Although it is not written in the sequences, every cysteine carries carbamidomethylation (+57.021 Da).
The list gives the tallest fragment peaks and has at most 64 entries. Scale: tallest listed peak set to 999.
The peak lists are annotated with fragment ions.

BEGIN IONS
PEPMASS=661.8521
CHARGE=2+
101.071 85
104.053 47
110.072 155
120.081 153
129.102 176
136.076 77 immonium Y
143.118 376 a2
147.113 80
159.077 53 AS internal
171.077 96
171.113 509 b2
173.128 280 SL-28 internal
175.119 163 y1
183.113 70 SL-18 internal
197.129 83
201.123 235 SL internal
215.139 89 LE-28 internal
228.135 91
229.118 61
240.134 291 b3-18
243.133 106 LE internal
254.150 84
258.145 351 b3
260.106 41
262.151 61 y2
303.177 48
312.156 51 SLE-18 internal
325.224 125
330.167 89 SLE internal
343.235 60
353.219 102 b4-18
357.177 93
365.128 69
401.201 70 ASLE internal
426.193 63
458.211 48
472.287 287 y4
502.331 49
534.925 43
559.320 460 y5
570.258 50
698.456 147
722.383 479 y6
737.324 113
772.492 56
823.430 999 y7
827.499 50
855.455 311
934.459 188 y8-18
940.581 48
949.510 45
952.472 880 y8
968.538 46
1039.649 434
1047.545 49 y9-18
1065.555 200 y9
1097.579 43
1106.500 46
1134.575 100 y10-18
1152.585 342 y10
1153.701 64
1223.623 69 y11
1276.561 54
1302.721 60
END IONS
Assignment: VASLETYSPISR (confidence 0.99)
Calculated mass: 1321.6878 Da | Mass error: +1.4 ppm | Explained intensity: 68% | Cleavages seen: 10 of 11 | Precursor neutral mass: 1321.690 Da

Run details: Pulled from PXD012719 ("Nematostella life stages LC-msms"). The sample was sourced from Nematostella vectensis. Digested with trypsin. Measured on Q Exactive. Note that fragments of known charge are reported as if singly charged.